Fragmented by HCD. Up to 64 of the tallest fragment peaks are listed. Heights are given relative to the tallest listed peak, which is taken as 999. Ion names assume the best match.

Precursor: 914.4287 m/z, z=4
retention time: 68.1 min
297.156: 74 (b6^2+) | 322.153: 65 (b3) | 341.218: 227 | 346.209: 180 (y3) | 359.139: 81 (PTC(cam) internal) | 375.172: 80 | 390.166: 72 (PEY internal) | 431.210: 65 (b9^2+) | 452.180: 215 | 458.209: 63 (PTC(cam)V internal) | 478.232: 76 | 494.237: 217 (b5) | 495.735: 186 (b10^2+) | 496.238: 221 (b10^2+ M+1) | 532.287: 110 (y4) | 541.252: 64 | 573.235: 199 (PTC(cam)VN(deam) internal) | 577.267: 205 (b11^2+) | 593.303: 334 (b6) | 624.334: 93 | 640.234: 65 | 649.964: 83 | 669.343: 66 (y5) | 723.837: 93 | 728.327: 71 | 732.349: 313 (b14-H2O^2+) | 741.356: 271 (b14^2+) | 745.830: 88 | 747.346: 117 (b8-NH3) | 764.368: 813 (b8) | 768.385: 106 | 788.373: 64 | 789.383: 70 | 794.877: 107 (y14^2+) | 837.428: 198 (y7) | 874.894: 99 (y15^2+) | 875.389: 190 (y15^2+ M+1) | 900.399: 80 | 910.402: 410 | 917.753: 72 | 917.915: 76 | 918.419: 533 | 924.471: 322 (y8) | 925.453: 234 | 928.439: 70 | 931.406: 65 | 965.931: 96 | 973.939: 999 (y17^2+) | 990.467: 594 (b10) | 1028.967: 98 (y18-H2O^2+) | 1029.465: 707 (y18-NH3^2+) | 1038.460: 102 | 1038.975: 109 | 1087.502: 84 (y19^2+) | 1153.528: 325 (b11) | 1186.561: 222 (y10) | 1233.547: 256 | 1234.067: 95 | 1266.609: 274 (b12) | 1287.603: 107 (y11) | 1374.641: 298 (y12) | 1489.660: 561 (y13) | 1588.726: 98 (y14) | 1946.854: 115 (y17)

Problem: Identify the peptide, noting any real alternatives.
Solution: PHSTAVGNPEYLNTVQPTC(cam)VN(deam)STFDSPAHWAQK
Confidence in the match: 0.99